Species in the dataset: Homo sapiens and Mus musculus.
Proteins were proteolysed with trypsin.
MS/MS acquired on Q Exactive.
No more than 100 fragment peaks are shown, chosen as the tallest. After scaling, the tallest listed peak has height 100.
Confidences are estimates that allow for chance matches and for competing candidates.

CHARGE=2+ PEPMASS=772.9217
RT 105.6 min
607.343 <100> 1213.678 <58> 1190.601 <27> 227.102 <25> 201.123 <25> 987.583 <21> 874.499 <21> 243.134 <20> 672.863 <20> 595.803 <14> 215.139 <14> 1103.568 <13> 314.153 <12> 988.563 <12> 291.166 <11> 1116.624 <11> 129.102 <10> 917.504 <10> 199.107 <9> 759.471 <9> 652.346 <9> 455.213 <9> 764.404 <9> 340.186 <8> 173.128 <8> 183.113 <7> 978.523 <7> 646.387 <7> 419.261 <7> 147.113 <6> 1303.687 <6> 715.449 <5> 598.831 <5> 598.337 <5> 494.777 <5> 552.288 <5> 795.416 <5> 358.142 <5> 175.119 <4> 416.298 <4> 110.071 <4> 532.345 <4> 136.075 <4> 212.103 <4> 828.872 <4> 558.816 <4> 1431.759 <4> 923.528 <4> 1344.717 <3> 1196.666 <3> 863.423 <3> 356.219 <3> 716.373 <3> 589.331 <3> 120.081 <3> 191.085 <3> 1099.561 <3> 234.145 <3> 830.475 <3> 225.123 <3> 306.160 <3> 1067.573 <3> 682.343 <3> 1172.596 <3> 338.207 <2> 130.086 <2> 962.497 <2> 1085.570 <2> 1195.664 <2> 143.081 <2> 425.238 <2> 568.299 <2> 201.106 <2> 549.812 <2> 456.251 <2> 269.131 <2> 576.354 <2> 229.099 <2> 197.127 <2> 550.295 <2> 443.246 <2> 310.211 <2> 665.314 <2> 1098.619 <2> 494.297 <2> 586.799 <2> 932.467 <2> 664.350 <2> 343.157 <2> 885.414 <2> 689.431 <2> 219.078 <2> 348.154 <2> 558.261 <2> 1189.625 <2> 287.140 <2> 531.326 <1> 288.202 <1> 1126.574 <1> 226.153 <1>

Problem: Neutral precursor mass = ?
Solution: 1543.829 Da, where the mass equals 2 times (m/z − 1.00728).

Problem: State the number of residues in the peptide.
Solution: 14 amino acid residues.

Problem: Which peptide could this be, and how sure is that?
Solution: ISMPEIDLNLKGSK [firm]

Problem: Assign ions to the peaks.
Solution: 147.113 = y1, 234.145 = y2, 291.166 = y3, 419.261 = y4, 532.345 = y5, 646.387 = y6, 759.471 = y7, 874.499 = y8, 987.583 = y9, 494.297 = y9++, 1116.624 = y10, 558.816 = y10++, 1213.678 = y11, 607.343 = y11++, 1344.717 = y12, 672.863 = y12++, 1431.759 = y13, 716.373 = y13++, 201.123 = b2, 558.261 = b5, 1126.574 = b10, 129.102 = y1-H2O, 130.086 = y1-NH3, 1098.619 = y10-H2O, 549.812 = y10-H2O++, 1195.664 = y11-H2O, 598.337 = y11-H2O++, 598.831 = y11-NH3++, 664.350 = y12-NH3++, 183.113 = b2-H2O, 314.153 = b3-H2O, 173.128 = a2, 764.404 = p-NH3++, 191.085 = internal-SM-CO, 199.107 = internal-PE-CO, 201.106 = internal-MP-CO, 215.139 = internal-EI-CO, 219.078 = internal-SM, 225.123 = internal-EI-H2O, 227.102 = internal-PE, 229.099 = internal-MP, 243.134 = internal-EI, 340.186 = internal-PEI, 358.142 = internal-MPE, 455.213 = internal-PEID, 568.299 = internal-PEIDL, 682.343 = internal-PEIDLN, 1196.666 = y11-H2O isotope